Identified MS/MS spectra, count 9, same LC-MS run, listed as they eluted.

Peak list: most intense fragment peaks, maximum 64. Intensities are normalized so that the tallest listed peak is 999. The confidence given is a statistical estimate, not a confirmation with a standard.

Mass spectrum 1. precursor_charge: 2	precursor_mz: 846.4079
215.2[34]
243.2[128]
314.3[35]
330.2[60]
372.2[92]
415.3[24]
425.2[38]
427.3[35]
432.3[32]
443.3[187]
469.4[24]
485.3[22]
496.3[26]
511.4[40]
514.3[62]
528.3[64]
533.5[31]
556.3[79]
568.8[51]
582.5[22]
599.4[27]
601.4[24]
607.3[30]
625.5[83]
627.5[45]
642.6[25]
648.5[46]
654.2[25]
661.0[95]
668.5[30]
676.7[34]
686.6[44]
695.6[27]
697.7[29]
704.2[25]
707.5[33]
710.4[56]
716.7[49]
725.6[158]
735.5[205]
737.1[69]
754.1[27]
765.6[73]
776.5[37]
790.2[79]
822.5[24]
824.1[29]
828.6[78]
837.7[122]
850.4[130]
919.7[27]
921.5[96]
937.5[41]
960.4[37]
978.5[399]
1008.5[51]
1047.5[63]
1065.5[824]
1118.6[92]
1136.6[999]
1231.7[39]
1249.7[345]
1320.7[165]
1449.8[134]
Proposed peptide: LEEALASGADSSEREK, probability 0.99
Modified residues: none
Calculated monoisotopic mass: 1690.8010 Da
Precursor mass error: +0.2 ppm
Order not fixed by the main ion series: L1-E2, S12-E13, R14-K16
Peak annotations:
| m/z | ion |
|---|---|
| 215.2 | a2+ |
| 243.2 | b2+ |
| 372.2 | b3+ |
| 425.2 | b4-H2O+ |
| 432.3 | y3+ |
| 443.3 | b4+ |
| 528.3 | a5+ |
| 556.3 | b5+ |
| 568.8 | y11++ |
| 599.4 | a6+ |
| 625.5 | y12++ |
| 627.5 | b6+ |
| 648.5 | y5+ |
| 661.0 | y13++ |
| 725.6 | y14++ |
| 735.5 | y6+ |
| 837.7 | prec-H2O++ |
| 850.4 | y7+ |
| 921.5 | y8+ |
| 960.4 | y9-H2O+ |
| 978.5 | y9+ |
| 1047.5 | y10-H2O+ |
| 1065.5 | y10+ |
| 1118.6 | y11-H2O+ |
| 1136.6 | y11+ |
| 1231.7 | y12-H2O+ |
| 1249.7 | y12+ |
| 1320.7 | y13+ |
| 1449.8 | y14+ |

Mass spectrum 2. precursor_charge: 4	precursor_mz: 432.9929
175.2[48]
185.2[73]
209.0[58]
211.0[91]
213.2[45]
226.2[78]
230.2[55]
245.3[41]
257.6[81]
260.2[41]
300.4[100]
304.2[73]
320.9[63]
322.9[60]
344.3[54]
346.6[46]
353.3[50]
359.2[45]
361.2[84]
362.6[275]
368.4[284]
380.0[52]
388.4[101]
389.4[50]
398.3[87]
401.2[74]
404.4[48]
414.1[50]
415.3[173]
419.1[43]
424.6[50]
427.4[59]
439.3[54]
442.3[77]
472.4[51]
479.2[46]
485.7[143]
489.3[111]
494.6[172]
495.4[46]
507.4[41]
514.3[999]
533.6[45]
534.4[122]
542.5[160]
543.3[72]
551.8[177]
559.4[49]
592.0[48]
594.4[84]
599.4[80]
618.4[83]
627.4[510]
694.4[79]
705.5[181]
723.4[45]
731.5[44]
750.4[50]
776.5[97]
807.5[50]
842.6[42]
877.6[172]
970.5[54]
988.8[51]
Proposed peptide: LREDIPQTASETKIK, probability 0.99
Modified residues: none
Calculated monoisotopic mass: 1727.9418 Da
Precursor mass error: +0.4 ppm
Order not fixed by the main ion series: L1-D4, P6-Q7, I14-K15
Peak annotations:
| m/z | ion |
|---|---|
| 257.6 | b4++ |
| 260.2 | y2+ |
| 368.4 | y10+++ |
| 388.4 | y3+ |
| 439.3 | y8++ |
| 489.3 | y4+ |
| 494.6 | y9-H2O++ |
| 514.3 | b4+ |
| 551.8 | y10++ |
| 618.4 | y5+ |
| 627.4 | b5+ |
| 705.5 | y6+ |
| 776.5 | y7+ |
| 877.6 | y8+ |

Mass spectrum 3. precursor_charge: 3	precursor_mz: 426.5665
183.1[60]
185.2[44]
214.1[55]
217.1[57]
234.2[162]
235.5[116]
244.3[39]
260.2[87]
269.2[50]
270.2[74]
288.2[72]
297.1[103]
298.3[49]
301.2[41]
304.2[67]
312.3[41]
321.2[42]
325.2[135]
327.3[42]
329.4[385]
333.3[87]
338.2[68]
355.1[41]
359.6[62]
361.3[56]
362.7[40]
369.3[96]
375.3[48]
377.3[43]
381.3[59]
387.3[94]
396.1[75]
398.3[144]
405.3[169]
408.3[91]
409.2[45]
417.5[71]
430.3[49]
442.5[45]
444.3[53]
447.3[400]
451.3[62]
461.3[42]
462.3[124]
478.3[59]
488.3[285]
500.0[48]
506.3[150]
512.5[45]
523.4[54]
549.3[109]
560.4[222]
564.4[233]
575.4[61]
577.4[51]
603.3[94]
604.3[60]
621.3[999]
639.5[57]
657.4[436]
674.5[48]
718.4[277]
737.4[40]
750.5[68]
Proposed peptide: RFTTDPINVSK, probability 0.99
Modified residues: none
Calculated monoisotopic mass: 1276.6776 Da
Precursor mass error: +0.1 ppm
Order not fixed by the main ion series: R1-F2, S10-K11
Peak annotations:
| m/z | ion |
|---|---|
| 234.2 | y2+ |
| 304.2 | b2+ |
| 329.4 | y6++ |
| 333.3 | y3+ |
| 405.3 | b3+ |
| 430.3 | y4-NH3+ |
| 447.3 | y4+ |
| 506.3 | b4+ |
| 560.4 | y5+ |
| 603.3 | b5-H2O+ |
| 621.3 | b5+ |
| 657.4 | y6+ |
| 718.4 | b6+ |

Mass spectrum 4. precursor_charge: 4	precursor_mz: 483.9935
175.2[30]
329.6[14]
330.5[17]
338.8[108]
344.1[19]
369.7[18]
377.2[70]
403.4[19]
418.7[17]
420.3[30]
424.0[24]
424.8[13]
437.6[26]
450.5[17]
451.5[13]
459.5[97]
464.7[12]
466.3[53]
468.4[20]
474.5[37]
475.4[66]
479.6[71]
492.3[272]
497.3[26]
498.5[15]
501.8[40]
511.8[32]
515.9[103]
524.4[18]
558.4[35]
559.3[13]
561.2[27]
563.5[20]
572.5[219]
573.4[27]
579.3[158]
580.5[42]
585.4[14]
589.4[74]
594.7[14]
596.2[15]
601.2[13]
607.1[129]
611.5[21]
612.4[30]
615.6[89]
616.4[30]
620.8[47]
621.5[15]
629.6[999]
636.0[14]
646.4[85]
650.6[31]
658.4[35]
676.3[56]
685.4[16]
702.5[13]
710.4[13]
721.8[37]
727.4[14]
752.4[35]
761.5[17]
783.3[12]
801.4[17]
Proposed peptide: FRVQDDRLLNPSDSDR, probability 0.99
Modified residues: none
Calculated monoisotopic mass: 1931.9450 Da
Precursor mass error: -0.0 ppm
Order not fixed by the main ion series: F1-D5, D6-R7, S14-D15
Peak annotations:
| m/z | ion |
|---|---|
| 175.2 | y1+ |
| 338.8 | y6++ |
| 377.2 | y3+ |
| 459.5 | b7++ |
| 492.3 | y4+ |
| 515.9 | b8++ |
| 561.2 | y5-H2O+ |
| 572.5 | b9++ |
| 579.3 | y5+ |
| 629.6 | b10++ |
| 646.4 | b5+ |
| 658.4 | y6-H2O+ |
| 676.3 | y6+ |

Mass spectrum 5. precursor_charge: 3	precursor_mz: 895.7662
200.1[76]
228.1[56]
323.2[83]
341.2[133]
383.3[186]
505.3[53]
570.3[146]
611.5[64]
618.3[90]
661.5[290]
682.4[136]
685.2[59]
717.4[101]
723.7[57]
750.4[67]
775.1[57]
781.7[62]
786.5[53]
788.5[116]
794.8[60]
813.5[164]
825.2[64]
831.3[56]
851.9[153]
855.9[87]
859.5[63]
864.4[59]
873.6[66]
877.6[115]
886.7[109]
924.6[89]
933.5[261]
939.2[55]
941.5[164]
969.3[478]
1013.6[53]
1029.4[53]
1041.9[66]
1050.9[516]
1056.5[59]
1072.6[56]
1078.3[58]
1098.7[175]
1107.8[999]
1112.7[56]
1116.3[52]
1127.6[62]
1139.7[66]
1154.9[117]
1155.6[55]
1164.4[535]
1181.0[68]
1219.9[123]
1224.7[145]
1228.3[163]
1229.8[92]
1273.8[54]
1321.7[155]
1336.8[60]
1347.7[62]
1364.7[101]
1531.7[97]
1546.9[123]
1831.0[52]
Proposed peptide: ETQLNYAYRPQPPADQMAIDHAR, probability 0.99
Modified residues: none
Calculated monoisotopic mass: 2684.2765 Da
Precursor mass error: +0.1 ppm
Order not fixed by the main ion series: E1-T2, P10-Q11, I19-D20, H21-R23
Peak annotations:
| m/z | ion |
|---|---|
| 228.1 | y2-H2O+ |
| 341.2 | b3-H2O+ |
| 383.3 | y3+ |
| 570.3 | b9++ |
| 611.5 | y5+ |
| 661.5 | y12++ |
| 682.4 | y6+ |
| 813.5 | y7+ |
| 851.9 | y15++ |
| 924.6 | y16-H2O++ or y8-NH3+ |
| 933.5 | y16++ |
| 941.5 | y8+ |
| 969.3 | y17++ |
| 1050.9 | y18++ |
| 1056.5 | y9+ |
| 1098.7 | y19-H2O++ |
| 1107.8 | y19++ |
| 1127.6 | y10+ |
| 1139.7 | b9+ |
| 1164.4 | y20++ |
| 1224.7 | y11+ |
| 1228.3 | y21++ |
| 1321.7 | y12+ |
| 1347.7 | b11-NH3+ |
| 1364.7 | b11+ |
| 1546.9 | y14+ |

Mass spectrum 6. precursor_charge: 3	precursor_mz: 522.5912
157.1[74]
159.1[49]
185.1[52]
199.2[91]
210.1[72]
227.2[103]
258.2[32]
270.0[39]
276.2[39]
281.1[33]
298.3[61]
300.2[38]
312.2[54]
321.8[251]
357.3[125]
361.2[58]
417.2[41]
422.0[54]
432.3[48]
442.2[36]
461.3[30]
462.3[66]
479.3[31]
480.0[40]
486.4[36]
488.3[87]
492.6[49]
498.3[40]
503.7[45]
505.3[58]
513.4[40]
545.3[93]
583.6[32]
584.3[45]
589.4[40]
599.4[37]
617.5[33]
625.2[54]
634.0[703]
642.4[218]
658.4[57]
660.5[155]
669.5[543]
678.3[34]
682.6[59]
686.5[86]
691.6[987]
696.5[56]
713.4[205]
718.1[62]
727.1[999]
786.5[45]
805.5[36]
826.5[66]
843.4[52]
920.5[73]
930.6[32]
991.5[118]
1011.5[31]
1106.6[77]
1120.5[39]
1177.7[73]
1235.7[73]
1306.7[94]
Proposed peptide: LADVRGEFSEWEK, probability 0.99
Modified residues: none
Calculated monoisotopic mass: 1564.7522 Da
Precursor mass error: -0.3 ppm
Order not fixed by the main ion series: V4-R5, G6-F8, E12-K13
Peak annotations:
| m/z | ion |
|---|---|
| 157.1 | a2+ |
| 159.1 | W immonium |
| 185.1 | b2+ |
| 258.2 | y2-H2O+ |
| 276.2 | y2+ |
| 300.2 | b3+ |
| 462.3 | y3+ |
| 488.3 | b9++ |
| 634.0 | y10++ |
| 660.5 | y5-H2O+ |
| 678.3 | y5+ |
| 691.6 | y11++ |
| 713.4 | a7+ |
| 727.1 | y12++ |
| 1011.5 | y8+ |

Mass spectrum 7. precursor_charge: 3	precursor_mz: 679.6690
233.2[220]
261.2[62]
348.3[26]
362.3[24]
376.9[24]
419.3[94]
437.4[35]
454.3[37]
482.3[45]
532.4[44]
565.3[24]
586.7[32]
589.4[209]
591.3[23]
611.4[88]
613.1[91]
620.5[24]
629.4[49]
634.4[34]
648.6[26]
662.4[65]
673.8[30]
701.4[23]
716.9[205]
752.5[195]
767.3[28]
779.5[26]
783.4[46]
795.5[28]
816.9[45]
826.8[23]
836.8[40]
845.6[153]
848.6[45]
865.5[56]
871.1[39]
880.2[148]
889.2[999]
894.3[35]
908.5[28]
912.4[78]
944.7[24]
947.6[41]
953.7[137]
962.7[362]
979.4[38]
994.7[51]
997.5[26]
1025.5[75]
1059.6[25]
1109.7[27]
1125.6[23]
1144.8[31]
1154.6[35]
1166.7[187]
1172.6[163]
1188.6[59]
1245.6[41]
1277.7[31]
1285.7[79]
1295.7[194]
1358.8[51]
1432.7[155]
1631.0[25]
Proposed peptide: LFSGTVHEGDELYGIGSQK, probability 0.99
Modified residues: none
Calculated monoisotopic mass: 2035.9851 Da
Precursor mass error: +0.0 ppm
Order not fixed by the main ion series: T5-V6, S17-K19
Peak annotations:
| m/z | ion |
|---|---|
| 233.2 | a2+ |
| 261.2 | b2+ |
| 348.3 | b3+ |
| 362.3 | y3+ |
| 376.9 | y7++ |
| 419.3 | y4+ |
| 532.4 | y5+ |
| 589.4 | y6+ |
| 634.4 | b12-H2O++ |
| 648.6 | y12++ |
| 716.9 | y13++ |
| 752.5 | y7+ |
| 816.9 | y15++ |
| 845.6 | y16++ |
| 848.6 | y8-NH3+ |
| 865.5 | y8+ |
| 880.2 | y17-H2O++ |
| 889.2 | y17++ |
| 953.7 | y18-H2O++ |
| 962.7 | y18++ |
| 994.7 | y9+ |
| 1025.5 | b10-H2O+ |
| 1109.7 | y10+ |
| 1154.6 | b11-H2O+ |
| 1166.7 | y11+ |
| 1172.6 | b11+ |
| 1277.7 | y12-H2O+ |
| 1285.7 | b12+ |
| 1295.7 | y12+ |
| 1432.7 | y13+ |

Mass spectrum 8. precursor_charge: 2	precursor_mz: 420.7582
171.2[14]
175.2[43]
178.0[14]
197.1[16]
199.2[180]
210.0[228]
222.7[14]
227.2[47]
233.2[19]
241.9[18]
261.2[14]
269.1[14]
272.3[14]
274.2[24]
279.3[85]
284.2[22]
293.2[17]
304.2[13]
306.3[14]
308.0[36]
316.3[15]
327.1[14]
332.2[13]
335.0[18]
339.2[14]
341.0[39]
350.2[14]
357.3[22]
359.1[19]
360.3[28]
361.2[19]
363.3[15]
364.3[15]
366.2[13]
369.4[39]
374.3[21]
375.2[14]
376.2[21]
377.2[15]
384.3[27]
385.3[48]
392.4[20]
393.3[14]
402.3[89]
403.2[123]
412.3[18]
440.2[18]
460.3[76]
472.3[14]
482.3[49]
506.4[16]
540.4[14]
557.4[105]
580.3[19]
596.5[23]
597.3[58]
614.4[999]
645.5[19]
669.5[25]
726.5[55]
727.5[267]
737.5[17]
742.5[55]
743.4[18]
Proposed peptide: LLGPWVR, probability 0.99
Modified residues: none
Calculated monoisotopic mass: 839.5018 Da
Precursor mass error: +0.1 ppm
Order not fixed by the main ion series: none
Peak annotations:
| m/z | ion |
|---|---|
| 175.2 | y1+ |
| 199.2 | a2+ |
| 227.2 | b2+ |
| 274.2 | y2+ |
| 279.3 | y4++ |
| 284.2 | b3+ |
| 460.3 | y3+ |
| 557.4 | y4+ |
| 597.3 | y5-NH3+ |
| 614.4 | y5+ |
| 727.5 | y6+ |

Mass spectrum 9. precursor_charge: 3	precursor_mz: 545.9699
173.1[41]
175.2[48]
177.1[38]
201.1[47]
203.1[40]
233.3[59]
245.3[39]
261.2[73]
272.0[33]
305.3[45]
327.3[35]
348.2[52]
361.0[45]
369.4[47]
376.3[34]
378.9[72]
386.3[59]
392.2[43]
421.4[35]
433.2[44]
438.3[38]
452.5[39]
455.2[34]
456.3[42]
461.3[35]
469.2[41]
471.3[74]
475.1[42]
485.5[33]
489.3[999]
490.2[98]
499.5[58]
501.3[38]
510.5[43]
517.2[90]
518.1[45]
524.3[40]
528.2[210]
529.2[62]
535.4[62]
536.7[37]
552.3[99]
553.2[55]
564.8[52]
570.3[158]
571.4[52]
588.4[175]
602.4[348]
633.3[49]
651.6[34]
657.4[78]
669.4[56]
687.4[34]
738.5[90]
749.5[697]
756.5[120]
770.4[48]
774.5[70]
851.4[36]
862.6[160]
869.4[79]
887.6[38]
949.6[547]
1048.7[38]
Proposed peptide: TTSLNAVSLFIPSSAK, probability 0.99
Modified residues: none
Calculated monoisotopic mass: 1634.8879 Da
Precursor mass error: -0.0 ppm
Order not fixed by the main ion series: S3-N5, S14-K16
Peak annotations:
| m/z | ion |
|---|---|
| 175.2 | a2+ |
| 201.1 | y2-NH3+ |
| 203.1 | b2+ |
| 305.3 | y3+ |
| 392.2 | y4+ |
| 471.3 | y5-H2O+ |
| 489.3 | y5+ |
| 490.2 | y5+ 13C |
| 517.2 | b5+ |
| 570.3 | b6-H2O+ |
| 571.4 | b6-H2O+ 13C |
| 588.4 | b6+ |
| 602.4 | y6+ |
| 669.4 | b7-H2O+ |
| 687.4 | b7+ |
| 749.5 | y7+ |
| 756.5 | b8-H2O+ |
| 774.5 | b8+ |
| 862.6 | y8+ |
| 887.6 | b9+ |
| 949.6 | y9+ |
| 1048.7 | y10+ |

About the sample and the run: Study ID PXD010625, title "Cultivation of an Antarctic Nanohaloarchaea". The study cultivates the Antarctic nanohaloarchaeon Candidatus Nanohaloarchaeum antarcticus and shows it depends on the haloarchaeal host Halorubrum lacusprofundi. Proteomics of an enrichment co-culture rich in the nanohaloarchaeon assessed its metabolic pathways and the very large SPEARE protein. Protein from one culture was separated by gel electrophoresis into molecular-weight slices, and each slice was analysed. The sample: run type: fraction series; organism: Candidatus Nanohaloarchaeum antarcticus with Halorubrum lacusprofundi (enrichment co-culture); material: cells (whole cell protein extract); extract: SDS-PAGE gel slice, in-gel trypsin digest; fraction: gel slice 175-315 kDa. The digestion used trypsin. Mass spectrometer used: Orbitrap Fusion Lumos. Fragment m/z values are accurate only to about 0.5.